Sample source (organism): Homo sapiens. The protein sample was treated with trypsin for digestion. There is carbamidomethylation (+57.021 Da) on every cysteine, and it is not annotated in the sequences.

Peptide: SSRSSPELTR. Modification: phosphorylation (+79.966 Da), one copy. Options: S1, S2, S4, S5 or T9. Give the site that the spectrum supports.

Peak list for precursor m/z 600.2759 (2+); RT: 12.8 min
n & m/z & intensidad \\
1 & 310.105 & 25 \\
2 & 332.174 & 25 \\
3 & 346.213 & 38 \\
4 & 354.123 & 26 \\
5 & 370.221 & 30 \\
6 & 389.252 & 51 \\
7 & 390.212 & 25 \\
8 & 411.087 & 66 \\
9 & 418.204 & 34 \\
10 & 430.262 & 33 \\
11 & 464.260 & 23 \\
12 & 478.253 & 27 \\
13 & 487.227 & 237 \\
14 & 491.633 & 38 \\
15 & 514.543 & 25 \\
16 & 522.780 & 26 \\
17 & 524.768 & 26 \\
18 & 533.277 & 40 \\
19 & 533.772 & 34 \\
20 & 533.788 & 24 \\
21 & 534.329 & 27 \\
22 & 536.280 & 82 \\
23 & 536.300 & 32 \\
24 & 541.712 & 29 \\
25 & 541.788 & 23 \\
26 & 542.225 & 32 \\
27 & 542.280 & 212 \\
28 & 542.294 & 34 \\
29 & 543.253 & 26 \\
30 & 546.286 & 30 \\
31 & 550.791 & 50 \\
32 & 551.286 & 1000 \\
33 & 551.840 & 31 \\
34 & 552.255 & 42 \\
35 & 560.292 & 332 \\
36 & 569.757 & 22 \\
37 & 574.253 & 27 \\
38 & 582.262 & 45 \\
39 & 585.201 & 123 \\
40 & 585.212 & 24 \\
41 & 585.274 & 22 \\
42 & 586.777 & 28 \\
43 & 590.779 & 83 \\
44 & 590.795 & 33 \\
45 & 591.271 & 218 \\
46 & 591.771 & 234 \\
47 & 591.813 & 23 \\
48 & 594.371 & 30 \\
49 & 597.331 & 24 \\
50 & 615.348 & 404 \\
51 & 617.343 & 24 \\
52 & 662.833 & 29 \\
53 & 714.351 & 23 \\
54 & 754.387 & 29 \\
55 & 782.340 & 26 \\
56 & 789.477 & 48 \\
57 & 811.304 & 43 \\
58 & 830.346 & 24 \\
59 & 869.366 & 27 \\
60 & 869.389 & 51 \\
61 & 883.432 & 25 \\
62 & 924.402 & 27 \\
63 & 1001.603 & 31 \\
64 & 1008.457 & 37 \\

Site: S5. Peptide: SSRSS[Phospho]PELTR. b4 at 418.204 and y6 at 782.340: consistent with S5, not with S4. S5 accounts for b4 at 418.204, y6 at 782.340 and y7 at 869.366, which S2 cannot do. S5 accounts for b4 at 418.204, y6 at 782.340 and y7 at 869.366, which S1 cannot do.

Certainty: 99%
Fragment matches:
389.252  y3
615.348  y5
782.340  y6
869.366  y7
418.204  b4
585.201  b5
811.304  b7
597.331  y5-H2O
1008.457  y8-NH3
464.260  y8-H3PO4++
487.227  b5-H3PO4
390.212  a4
551.286  precursor-H3PO4++
591.271  precursor-H2O++
591.771  precursor-NH3++